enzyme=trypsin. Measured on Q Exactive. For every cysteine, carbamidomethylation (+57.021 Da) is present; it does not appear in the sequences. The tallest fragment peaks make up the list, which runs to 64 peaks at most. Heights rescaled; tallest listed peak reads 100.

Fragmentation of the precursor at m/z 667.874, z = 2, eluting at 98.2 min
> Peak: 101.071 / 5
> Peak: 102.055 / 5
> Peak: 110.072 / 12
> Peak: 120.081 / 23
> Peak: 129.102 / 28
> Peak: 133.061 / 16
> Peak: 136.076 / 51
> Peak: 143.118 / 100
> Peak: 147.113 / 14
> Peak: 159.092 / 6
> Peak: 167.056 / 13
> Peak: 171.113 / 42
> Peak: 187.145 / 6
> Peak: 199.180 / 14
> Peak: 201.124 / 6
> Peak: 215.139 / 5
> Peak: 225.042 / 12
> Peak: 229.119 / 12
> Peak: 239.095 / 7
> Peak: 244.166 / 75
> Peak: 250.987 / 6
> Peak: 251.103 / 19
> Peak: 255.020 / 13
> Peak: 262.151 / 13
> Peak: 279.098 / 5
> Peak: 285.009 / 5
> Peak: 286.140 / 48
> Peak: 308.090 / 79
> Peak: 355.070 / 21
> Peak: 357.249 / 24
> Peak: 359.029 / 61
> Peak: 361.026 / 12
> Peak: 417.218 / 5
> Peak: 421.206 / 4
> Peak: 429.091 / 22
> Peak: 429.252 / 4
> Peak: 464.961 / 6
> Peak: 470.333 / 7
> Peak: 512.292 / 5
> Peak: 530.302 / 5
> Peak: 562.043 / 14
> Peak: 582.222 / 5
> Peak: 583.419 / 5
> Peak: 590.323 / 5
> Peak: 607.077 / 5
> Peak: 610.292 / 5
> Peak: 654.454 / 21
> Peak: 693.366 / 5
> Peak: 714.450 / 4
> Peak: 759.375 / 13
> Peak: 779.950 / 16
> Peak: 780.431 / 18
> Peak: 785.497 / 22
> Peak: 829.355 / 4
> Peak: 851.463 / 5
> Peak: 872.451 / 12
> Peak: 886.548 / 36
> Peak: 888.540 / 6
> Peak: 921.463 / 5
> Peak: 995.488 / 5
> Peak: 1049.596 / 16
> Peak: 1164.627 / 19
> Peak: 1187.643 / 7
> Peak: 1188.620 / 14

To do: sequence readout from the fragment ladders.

From precursor m/z 667.874 and charge 2+, the neutral mass comes to 1333.733 Da.

y series (read from the C-terminus; start 19.018, water plus a proton):
y1 147.113: +128.095 = K
y2 244.166: +97.053 = P
y3 357.249: +113.083 = L/I
y4 470.333: +113.084 = L/I
y5 583.419: +113.086 = L/I
y6 654.454: +71.035 = A
y7 785.497: +131.043 = M
y8 886.548: +101.051 = T
y9 1049.596: +163.048 = Y
y10 1164.627: +115.031 = D
From the last y ion up to MH+: 170.11 = a gap consistent with A + V, or G + L/I

b ladder, starting at 1.007 for a proton, read from the N-terminus:
b2 171.113: +170.106 = a gap consistent with A + V, or G + L/I
b3 286.140: +115.027 = D
b(n) 1188.620: +902.480 = a gap, left open
What remains between the final b ion and the whole peptide (MH+, less water)? 128.11 = K

Together the steps give <170.106>DYTMALLLPK, with each open stretch written as its mass. L is written for L/I.

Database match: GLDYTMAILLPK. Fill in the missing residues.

GL accounts for the 170.106 gap (calc. 170.106).
Total: 1333.732 Da calculated, 1333.733 Da from the precursor.

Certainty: secure
Annotated peaks: 147.113: y1 +K | 244.166: y2 +P | 357.249: y3 +L | 470.333: y4 +L | 583.419: y5 +I | 654.454: y6 +A | 785.497: y7 +M | 886.548: y8 +T | 1049.596: y9 +Y | 1164.627: y10 +D | 171.113: b2 +GL | 286.140: b3 +D | 1188.620: b11 | 129.102: y1-H2O | 143.118: a2 | 201.124: int(LD-CO) | 229.119: int(LD) | 251.103: int(DY-CO) | 279.098: int(DY) | 417.218: int(TMAI) | 429.252: int(MAIL) | 136.076: immonium Y